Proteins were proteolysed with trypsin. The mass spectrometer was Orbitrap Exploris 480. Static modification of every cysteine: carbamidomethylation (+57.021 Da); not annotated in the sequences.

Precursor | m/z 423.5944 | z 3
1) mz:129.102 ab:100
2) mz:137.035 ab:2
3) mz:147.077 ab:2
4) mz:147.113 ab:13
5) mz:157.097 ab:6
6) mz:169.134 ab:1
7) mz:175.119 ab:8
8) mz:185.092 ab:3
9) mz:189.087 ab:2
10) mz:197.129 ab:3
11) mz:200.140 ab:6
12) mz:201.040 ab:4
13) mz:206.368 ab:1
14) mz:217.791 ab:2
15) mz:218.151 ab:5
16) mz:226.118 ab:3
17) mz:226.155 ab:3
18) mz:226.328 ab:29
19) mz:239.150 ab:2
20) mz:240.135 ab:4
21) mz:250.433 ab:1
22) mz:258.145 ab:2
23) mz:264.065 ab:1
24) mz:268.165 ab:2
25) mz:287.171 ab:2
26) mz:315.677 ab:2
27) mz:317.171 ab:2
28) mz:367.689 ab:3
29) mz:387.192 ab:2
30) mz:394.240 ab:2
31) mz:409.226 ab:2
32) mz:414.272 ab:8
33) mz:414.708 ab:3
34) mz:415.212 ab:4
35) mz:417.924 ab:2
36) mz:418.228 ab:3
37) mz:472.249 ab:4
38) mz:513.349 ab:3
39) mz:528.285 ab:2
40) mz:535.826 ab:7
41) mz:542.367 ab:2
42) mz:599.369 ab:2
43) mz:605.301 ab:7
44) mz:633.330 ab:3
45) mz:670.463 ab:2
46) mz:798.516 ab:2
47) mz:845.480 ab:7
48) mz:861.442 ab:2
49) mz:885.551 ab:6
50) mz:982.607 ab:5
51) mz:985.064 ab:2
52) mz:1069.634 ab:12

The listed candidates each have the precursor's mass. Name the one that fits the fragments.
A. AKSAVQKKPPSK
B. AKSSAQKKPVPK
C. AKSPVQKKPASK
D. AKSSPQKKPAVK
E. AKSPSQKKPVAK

E, namely AKSPSQKKPVAK. The b and y ion matches total 6 for A, 6 for B, 7 for C, 10 for D and 12 for E.

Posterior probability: 99%
Identified fragments: y1-18 = 129.102, y1 = 147.113, b2 = 200.140, y2 = 218.151, int. PVA = 268.165, b3 = 287.171, y4 = 414.272, p-17^3+ = 417.924, y5 = 542.367, y11^2+ = 599.369, y6 = 670.463, y7 = 798.516, y8 = 885.551, y9 = 982.607, y10 = 1069.634